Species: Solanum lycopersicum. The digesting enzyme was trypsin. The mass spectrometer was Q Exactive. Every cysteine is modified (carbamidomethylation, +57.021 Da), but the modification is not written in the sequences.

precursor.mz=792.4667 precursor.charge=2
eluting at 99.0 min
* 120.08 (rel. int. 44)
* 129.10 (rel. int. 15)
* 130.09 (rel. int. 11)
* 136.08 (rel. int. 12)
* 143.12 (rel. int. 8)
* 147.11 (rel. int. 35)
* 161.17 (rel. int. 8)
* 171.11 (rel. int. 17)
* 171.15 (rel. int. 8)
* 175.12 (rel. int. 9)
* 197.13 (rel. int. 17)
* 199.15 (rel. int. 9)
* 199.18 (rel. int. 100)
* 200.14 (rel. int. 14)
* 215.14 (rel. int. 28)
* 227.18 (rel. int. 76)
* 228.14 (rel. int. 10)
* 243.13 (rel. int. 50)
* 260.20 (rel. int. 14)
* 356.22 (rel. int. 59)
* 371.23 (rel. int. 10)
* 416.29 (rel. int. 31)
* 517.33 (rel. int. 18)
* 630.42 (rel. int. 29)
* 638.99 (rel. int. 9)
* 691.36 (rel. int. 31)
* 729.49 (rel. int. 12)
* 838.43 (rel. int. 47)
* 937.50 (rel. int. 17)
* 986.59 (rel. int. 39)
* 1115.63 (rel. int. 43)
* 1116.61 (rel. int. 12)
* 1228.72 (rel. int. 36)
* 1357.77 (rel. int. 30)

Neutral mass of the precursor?
Take the m/z, subtract 1.00728, multiply what remains by 2, and you get 1582.919 Da.

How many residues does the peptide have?
14 residues in total.

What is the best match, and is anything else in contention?
LLELEEQVLTGVLK
Probability: 0.99

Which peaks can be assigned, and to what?
129.10	y1-18
130.09	y1-17
147.11	y1
197.13	int LT-18
199.18	a2
215.14	int LT
227.18	b2
243.13	int LE
260.20	y2
356.22	b3
371.23	int VLTG
416.29	y4
517.33	y5
630.42	y6
729.49	y7
838.43	b7-17
937.50	b8-17
986.59	y9
1115.63	y10
1228.72	y11
1357.77	y12

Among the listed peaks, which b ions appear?
b2 and b3.

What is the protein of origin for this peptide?
Methyltransferase (A0A3Q7JFC5), residues 168 to 181.

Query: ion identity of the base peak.
That peak, m/z 199.18, is a2: the first 2 residues (LL), charge 1+, minus CO.

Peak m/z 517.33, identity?
The ion at m/z 517.33 is y5, corresponding to the last 5 residues (TGVLK), charge 1+.